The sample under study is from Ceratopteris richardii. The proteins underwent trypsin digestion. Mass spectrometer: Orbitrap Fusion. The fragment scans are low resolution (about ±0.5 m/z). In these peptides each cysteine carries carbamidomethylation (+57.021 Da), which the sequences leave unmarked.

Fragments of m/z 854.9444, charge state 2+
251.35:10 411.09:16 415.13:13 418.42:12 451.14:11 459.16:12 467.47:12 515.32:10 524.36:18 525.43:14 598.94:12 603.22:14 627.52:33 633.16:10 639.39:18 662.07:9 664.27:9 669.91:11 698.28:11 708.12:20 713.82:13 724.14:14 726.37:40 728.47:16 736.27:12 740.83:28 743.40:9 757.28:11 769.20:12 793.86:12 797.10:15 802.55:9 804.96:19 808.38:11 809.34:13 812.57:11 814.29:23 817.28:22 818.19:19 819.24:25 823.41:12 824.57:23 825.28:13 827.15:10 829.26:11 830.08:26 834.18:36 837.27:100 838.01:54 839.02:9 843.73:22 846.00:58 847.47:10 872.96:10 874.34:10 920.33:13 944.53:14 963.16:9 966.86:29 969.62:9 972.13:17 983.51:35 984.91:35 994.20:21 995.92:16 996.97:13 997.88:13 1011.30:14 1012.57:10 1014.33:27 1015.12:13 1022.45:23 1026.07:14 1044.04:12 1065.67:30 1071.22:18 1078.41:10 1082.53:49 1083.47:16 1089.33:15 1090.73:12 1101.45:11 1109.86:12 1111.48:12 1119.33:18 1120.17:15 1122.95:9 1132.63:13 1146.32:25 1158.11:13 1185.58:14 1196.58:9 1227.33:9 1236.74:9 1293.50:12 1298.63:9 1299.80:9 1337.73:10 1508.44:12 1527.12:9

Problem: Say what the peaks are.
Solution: 411.09 -> y3, 524.36 -> y4, 639.39 -> y5, 983.51 -> y8, 1082.53 -> y9, 627.52 -> b5, 726.37 -> b6, 969.62 -> b8, 1185.58 -> b10, 1298.63 -> b11, 846.00 -> prec-H2O^2+, 1083.47 -> y9 isotope

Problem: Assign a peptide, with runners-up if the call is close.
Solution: VLDWLVENTDITYK [0.99]

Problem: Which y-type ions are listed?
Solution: y3, y4, y5, y8 and y9.

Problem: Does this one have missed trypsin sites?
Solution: Zero missed sites.

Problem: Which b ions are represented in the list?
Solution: b5, b6, b8, b10 and b11.